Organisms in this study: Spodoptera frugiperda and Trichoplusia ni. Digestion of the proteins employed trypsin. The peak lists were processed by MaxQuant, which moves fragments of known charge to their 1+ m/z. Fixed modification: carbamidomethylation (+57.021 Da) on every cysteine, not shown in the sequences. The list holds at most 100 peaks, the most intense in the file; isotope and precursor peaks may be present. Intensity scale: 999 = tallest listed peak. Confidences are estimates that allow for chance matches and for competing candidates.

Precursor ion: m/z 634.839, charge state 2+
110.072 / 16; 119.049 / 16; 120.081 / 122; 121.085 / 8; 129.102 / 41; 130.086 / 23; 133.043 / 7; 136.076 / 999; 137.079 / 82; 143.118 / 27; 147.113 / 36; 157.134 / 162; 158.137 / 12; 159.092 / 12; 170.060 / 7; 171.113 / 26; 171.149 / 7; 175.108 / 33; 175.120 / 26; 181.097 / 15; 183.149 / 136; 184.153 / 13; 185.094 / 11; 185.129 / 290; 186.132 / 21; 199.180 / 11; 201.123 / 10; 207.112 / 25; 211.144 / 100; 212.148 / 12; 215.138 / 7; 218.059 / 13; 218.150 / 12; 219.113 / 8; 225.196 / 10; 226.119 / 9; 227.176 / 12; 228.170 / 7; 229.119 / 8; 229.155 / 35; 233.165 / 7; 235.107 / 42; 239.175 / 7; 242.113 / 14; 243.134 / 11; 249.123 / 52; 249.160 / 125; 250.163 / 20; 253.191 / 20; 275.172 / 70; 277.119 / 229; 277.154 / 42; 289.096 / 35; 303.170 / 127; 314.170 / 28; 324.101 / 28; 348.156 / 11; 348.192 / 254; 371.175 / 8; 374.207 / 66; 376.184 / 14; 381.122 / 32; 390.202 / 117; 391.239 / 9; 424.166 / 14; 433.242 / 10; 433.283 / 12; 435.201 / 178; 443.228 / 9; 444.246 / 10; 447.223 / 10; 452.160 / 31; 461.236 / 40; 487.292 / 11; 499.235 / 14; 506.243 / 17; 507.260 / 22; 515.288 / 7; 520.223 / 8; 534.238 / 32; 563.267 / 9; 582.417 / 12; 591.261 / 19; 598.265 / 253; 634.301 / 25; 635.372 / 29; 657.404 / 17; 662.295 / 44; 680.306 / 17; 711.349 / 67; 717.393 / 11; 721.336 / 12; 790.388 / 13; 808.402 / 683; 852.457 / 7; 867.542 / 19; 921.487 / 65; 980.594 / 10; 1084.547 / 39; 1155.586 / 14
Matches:
- LAYLPIYCGAK, 99%
Modifications: only the fixed ones
Molecular formula: C60H93N13O15S
Theoretical neutral mass: 1267.6635 Da
Explained intensity: 74%
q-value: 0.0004
Neutral mass: 1267.663 Da
Order not shown by the fragments: none
Peak labels: 129.10 = y1-H2O; 130.09 = y1-NH3; 133.04 = imm C(cam); 136.08 = imm Y; 137.08 = imm Y isotope; 147.11 = y1; 157.13 = a2; 158.14 = a2 isotope; 183.15 = internal-LP-CO; 184.15 = internal-LP-CO isotope; 185.13 = b2; 186.13 = b2 isotope; 201.12 = y2-NH3; 207.11 = internal-AY-CO; 211.14 = internal-LP; 212.15 = internal-LP isotope; 218.06 = internal-CG; 218.15 = y2; 235.11 = internal-AY; 249.16 = internal-YL-CO; 250.16 = internal-YL-CO isotope; 275.17 = y3; 277.15 = internal-YL; 289.10 = internal-CGA; 324.10 = internal-YC; 348.19 = b3; 374.21 = internal-YLP; 381.12 = internal-YCG; 435.20 = y4; 452.16 = internal-YCGA; 487.29 = internal-YLPI; 534.24 = internal-PIYC; 591.26 = internal-PIYCG; 598.27 = y5; 662.30 = internal-PIYCGA; 711.35 = y6; 808.40 = y7; 921.49 = y8; 1084.55 = y9; 1155.59 = y10